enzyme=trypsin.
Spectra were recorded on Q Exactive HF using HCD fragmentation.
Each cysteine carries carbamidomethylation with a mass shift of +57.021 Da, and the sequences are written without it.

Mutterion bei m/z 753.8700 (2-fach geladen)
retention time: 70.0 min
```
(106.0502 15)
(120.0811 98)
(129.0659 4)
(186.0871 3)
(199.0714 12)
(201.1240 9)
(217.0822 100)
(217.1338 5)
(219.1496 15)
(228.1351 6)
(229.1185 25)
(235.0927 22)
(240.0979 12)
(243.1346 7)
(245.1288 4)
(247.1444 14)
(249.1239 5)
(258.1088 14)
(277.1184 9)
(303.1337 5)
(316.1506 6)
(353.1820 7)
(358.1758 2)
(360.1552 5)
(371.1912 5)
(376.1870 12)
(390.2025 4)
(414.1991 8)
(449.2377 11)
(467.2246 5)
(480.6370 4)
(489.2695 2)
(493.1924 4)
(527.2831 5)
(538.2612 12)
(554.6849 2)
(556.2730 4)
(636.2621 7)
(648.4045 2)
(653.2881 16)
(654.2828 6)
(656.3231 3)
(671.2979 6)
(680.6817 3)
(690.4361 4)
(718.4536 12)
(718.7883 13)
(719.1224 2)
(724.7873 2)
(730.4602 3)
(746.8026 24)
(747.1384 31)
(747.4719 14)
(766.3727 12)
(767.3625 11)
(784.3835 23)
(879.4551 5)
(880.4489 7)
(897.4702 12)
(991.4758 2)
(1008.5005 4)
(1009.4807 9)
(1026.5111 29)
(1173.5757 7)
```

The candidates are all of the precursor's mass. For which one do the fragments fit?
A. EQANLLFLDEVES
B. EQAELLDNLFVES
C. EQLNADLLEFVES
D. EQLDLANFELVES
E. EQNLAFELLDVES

C.

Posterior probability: 99%
Peak annotations: y1 (106.0502) | immonium F (120.0811) | NA internal (186.0871) | DL-28 internal (201.1240) | y2-18 (217.0822) | FV-28 internal (219.1496) | LN internal (228.1351) | DL internal (229.1185) | y2 (235.0927) | b2-18 (240.0979) | LE internal (243.1346) | FV internal (247.1444) | EF-28 internal (249.1239) | b2 (258.1088) | EF internal (277.1184) | y3-18 (316.1506) | b3-18 (353.1820) | EFV-18 internal (358.1758) | b3 (371.1912) | EFV internal (376.1870) | LEF internal (390.2025) | LNAD internal (414.1991) | b4-18 (467.2246) | LEFV internal (489.2695) | b5-18 (538.2612) | b5 (556.2730) | b6-18 (653.2881) | b6 (671.2979) | b7-18 (766.3727) | b7-17 (767.3625) | b7 (784.3835) | b8-18 (879.4551) | b8-17 (880.4489) | b8 (897.4702) | b9-18 (1008.5005) | b9-17 (1009.4807) | b9 (1026.5111) | b10 (1173.5757)